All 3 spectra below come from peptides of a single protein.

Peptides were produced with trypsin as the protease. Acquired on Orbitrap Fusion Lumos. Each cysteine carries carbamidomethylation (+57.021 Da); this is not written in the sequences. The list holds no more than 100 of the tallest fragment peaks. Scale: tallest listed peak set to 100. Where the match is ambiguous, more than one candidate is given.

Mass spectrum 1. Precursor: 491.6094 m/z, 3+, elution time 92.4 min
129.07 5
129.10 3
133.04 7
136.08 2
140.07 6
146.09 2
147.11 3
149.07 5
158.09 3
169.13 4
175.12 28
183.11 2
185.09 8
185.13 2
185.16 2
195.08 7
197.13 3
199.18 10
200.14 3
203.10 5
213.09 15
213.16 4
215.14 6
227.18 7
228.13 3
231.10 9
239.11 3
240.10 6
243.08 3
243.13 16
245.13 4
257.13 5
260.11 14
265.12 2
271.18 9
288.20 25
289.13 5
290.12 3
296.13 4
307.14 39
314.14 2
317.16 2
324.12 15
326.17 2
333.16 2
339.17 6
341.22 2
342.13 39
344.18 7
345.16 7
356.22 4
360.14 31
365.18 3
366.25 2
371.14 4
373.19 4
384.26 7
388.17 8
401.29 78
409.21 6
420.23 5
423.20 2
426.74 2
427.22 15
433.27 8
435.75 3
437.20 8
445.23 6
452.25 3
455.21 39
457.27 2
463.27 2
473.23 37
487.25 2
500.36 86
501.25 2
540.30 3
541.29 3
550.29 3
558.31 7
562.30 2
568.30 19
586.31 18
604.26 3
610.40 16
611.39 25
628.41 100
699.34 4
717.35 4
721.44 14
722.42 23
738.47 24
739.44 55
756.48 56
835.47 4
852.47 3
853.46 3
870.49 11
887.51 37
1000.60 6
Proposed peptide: ETELIMQQVLLR (high, 99%)
Peak assignments:
175.12  y1
288.20  y2
401.29  y3
500.36  y4
628.41  y5
756.48  y6
887.51  y7
1000.60  y8
231.10  b2
360.14  b3
473.23  b4
586.31  b5
717.35  b6
158.09  y1-17
271.18  y2-17
384.26  y3-17
611.39  y5-17
739.44  y6-17
870.49  y7-17
435.75  y7-17^2
213.09  b2-18
342.13  b3-18
455.21  b4-18
568.30  b5-18
699.34  b6-18
203.10  a2
445.23  a4
558.31  a5
185.16  int. VL-28
199.18  int. LI-28
200.14  int. QV-28
213.16  int. VL
215.14  int. EL-28
227.18  int. LI
228.13  int. QV
243.13  int. EL
245.13  int. IM
257.13  int. QQ
260.11  int. MQ
326.17  int. TEL-18
341.22  int. QVL
344.18  int. TEL
356.22  int. ELI
373.19  int. IMQ
388.17  int. MQQ
457.27  int. TELI
501.25  int. IMQQ

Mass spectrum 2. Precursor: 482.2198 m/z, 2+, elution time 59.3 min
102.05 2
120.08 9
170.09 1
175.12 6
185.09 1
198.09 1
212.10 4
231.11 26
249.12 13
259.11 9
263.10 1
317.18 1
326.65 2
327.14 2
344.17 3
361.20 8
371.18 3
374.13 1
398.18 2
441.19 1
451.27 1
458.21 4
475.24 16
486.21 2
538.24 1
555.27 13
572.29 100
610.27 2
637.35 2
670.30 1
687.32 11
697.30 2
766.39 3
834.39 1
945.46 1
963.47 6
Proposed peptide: EFDPNWR (high, 99%)
Peak assignments:
175.12  y1
361.20  y2
475.24  y3
572.29  y4
687.32  y5
834.39  y6
458.21  y3-17
555.27  y4-17
670.30  y5-17
259.11  b2-18
374.13  b3-18
102.05  a1
249.12  a2
212.10  int. PN
263.10  int. FD
398.18  int. PNW
120.08  Imm-F

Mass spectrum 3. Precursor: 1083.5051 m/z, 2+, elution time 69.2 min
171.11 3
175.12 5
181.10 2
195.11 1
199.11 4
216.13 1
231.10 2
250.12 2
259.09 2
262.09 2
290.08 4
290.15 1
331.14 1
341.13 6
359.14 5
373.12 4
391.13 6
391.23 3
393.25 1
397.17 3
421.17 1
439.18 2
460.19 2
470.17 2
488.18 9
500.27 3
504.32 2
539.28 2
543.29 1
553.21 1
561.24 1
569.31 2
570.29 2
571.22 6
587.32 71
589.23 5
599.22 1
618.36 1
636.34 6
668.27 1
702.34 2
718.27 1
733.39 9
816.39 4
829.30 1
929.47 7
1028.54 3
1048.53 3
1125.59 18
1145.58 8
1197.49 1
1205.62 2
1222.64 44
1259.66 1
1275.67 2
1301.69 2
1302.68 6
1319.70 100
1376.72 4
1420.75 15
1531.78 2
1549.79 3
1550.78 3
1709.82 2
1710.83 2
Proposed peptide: EEPTCETPPPVLNDPTVDR (high, 99%)
Peak assignments:
175.12  y1
290.15  y2
587.32  y5
702.34  y6
816.39  y7
929.47  y8
1028.54  y9
1125.59  y10
1222.64  y11
1319.70  y12
1420.75  y13
1549.79  y14
1709.82  y15
259.09  b2
569.31  y5-18
570.29  y5-17
1205.62  y11-17
1301.69  y12-18
1302.68  y12-17
1531.78  y14-18
439.18  b4-18
599.22  b5-18
829.30  b7-18
231.10  a2
171.11  int. PT-28
181.10  int. PT-18
195.11  int. PP
199.11  int. PT
262.09  int. TC
290.08  int. CE
341.13  int. PTC-18
359.14  int. PTC
373.12  int. TCE-18
391.13  int. TCE
391.23  int. PPPV
488.18  int. EPTC
504.32  int. PPPVL
539.28  int. PVLND
589.23  int. PTCET
618.36  int. PPPVLN
636.34  int. PPVLND
1550.78  y14 iso1
1710.83  y15 iso1

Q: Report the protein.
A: Uncharacterized protein (g.34836, A0A1B6EXP5, Cuerna arida).

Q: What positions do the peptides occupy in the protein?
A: EFDPNWR (103-109), EEPTCETPPPVLNDPTVDR (156-174), ETELIMQQVLLR (179-190).

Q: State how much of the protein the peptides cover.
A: 38 of its 214 residues (18%).